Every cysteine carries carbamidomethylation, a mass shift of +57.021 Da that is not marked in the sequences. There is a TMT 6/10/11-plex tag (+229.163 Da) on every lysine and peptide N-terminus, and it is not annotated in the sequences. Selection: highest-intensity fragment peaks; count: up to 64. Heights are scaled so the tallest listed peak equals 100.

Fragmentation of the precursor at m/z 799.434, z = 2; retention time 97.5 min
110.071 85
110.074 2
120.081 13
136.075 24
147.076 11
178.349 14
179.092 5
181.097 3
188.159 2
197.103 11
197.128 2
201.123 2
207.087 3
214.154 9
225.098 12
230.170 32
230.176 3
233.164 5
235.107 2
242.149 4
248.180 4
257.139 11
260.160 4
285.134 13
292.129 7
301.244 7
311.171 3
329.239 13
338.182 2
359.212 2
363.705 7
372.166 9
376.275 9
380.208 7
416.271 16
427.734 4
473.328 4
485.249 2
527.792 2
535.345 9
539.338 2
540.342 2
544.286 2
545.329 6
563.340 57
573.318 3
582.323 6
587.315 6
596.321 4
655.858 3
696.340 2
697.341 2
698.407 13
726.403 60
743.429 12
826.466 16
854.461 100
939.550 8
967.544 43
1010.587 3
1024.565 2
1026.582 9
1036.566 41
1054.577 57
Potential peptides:
  VSFYQLSHFLQ, probability 99%
Modified residues: only the fixed ones
Explained intensity: 85%
Observed mass: 1596.853 Da
Order not fixed by the main ion series: none
Fragment ions:
110.071 85 imm. H
110.074 2 none
120.081 13 imm. F
136.075 24 imm. Y
147.076 11 y_1+
178.349 14 none
179.092 5 none
181.097 3 none
188.159 2 none
197.103 11 int SH-CO
197.128 2 none
201.123 2 int LS
207.087 3 int SH-H2O
214.154 9 none
225.098 12 int SH
230.170 32 tag ion
230.176 3 none
233.164 5 none
235.107 2 int SF
242.149 4 y_2-H2O+
248.180 4 none
257.139 11 int HF-CO
260.160 4 y_2+
285.134 13 int HF
292.129 7 int YQ
301.244 7 a_1+
311.171 3 none
329.239 13 b_1+
338.182 2 int LSH
359.212 2 none
363.705 7 none
372.166 9 int SHF
376.275 9 none
380.208 7 none
416.271 16 b_2+
427.734 4 y_7-H2O++
473.328 4 none
485.249 2 int LSHF
527.792 2 none
535.345 9 a_3+
539.338 2 none
540.342 2 none
544.286 2 y_4+
545.329 6 b_3-H2O+
563.340 57 b_3+
573.318 3 none
582.323 6 none
587.315 6 b_8-H2O++
596.321 4 b_8++
655.858 3 none
696.340 2 none
697.341 2 none
698.407 13 a_4+
726.403 60 b_4+
743.429 12 none
826.466 16 a_5+
854.461 100 b_5+
939.550 8 a_6+
967.544 43 b_6+
1010.587 3 none
1024.565 2 none
1026.582 9 a_7+
1036.566 41 b_7-H2O+
1054.577 57 b_7+

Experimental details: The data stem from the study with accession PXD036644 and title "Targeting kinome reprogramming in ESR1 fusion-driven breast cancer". Organisms in this study: Homo sapiens and Mus musculus. Cryo-pulverized tumors lysed in 8M urea, LysC/trypsin digested, TMT11 labelled, high-pH RP fractionated (96 to 25 fractions); Fe-NTA phosphopeptide enrichment; Easy-nLC 1200 with Orbitrap Fusion Lumos, HCD. Conditions of this sample: material: patient-derived xenograft tumor; clinical group: ER-positive breast cancer; fraction: 04. Protease for the digest: trypsin. Spectra were acquired by HCD fragmentation.